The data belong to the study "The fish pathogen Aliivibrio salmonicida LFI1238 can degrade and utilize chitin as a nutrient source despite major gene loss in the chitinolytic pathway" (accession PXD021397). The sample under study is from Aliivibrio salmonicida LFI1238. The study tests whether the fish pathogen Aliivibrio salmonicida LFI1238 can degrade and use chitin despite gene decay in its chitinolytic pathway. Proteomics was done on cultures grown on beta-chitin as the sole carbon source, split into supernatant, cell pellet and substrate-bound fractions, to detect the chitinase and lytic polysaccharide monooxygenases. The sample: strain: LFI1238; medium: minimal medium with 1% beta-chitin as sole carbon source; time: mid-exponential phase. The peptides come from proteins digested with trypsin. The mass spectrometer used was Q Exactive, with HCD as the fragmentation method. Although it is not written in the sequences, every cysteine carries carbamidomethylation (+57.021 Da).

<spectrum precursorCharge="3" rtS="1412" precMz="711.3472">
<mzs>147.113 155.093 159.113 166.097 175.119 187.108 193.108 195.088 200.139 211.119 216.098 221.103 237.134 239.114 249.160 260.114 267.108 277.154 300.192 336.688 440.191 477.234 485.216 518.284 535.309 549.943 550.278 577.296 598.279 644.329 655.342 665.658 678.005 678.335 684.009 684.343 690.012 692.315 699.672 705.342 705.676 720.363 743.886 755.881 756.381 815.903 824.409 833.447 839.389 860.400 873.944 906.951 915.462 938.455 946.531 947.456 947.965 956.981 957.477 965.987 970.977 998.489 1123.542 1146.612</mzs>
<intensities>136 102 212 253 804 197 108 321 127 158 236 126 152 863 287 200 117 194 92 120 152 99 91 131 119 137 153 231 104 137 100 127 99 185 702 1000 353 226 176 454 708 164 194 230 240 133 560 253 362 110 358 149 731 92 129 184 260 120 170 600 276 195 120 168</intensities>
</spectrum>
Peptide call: HTM(ox)VHEQISSFFHGFRR [0.99]
Modifications: oxidation on M3
Calculated mass: 2131.0170 Da
Mass error: +1.3 ppm
Share of listed intensity explained: 45%
Backbone bonds with an ion: 9 of 16
Source protein: Citrate synthase (gltA, B6EHU9)
Protein positions: 111-127
Observed mass: 2131.020 Da
Order not shown by the fragments: E6-Q7, I8-F12, G14-R16
Peaks accounted for:
b2 239.114
y1 175.119
y15-CH4SO 2+ 915.462
precursor-NH3 3+ 705.676
y13 2+ 824.409
precursor-H2O 3+ 705.342
y14 2+ 873.944
precursor-CH4SO 3+ 690.012
y15 2+ 13C 947.965
y12 2+ 13C 756.381
y12 2+ 755.881
y15 2+ 947.456
a2 211.119
b7 2+ 440.191
y13-NH3 2+ 815.903
y4-NH3 518.284
y16 3+ 665.658
b2-H2O 221.103
y9-NH3 1123.542
y5 2+ 336.688
y4 535.309
y5-NH3 655.342
y15-H2O 2+ 938.455
b4 485.216